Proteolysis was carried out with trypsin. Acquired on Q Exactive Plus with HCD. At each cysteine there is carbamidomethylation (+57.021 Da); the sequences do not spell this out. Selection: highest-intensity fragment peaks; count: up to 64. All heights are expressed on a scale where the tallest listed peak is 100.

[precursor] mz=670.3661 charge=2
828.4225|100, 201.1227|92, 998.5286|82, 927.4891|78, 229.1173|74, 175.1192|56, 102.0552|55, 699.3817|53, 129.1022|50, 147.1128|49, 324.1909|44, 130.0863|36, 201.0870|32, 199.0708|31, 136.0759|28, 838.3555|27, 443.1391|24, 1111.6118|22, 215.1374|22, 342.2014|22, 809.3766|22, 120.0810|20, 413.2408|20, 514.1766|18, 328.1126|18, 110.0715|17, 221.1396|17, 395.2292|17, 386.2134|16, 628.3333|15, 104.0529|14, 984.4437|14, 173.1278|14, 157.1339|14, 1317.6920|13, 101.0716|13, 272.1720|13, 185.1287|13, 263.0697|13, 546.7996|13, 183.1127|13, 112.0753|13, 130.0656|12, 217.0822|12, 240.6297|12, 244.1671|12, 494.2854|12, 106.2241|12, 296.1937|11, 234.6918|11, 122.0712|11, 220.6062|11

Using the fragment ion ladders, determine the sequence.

For precursor m/z 670.3661 and charge 2+: neutral mass 1338.718 Da.

y ions in order from the C-terminus, measured from water plus a proton (19.018):
y1 175.1192: +156.1014 = R
y2 272.1720: +97.0528 = P
y(n) 386.2134: +114.0414 = a mass that would fit N, or G + G
y(n) 699.3817: +313.1683 = a gap (residues unknown)
y(n) 828.4225: +129.0408 = E
y(n) 927.4891: +99.0666 = V
y(n) 998.5286: +71.0395 = A
y(n) 1111.6118: +113.0832 = L/I
From the last y ion to the whole peptide (MH+): 228.11 = a gap that fits D + L/I, or E + V, or M + P (order open)

Beginning at a proton (1.007), read the b ions from the N-terminus:
b2 229.1173: +228.1100 = a gap that fits D + L/I, or E + V, or M + P (order open)
b3 342.2014: +113.0841 = L/I
b4 413.2408: +71.0394 = A

Combined: <228.1100>LAVE<313.1683><114.0414>PR. These steps give only the mass of each gap. Any L could be I.

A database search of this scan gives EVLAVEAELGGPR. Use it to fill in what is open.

- EV: calculated 228.111, observed 228.1100
- AEL: calculated 313.164, observed 313.1683
- GG: calculated 114.043, observed 114.0414
Total: 1338.714 Da calculated, 1338.718 Da from the precursor.

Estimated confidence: secure
Ion assignments:
828.4225	y_8
201.1227	a_2
998.5286	y_10
927.4891	y_9
229.1173	b_2
175.1192	y_1
102.0552	a_1
699.3817	y_7
324.1909	b_3-H2O
201.0870	int. EA
1111.6118	y_11
342.2014	b_3
413.2408	b_4
395.2292	b_4-H2O
386.2134	y_4
157.1339	int. LA-CO
272.1720	y_2
185.1287	int. LA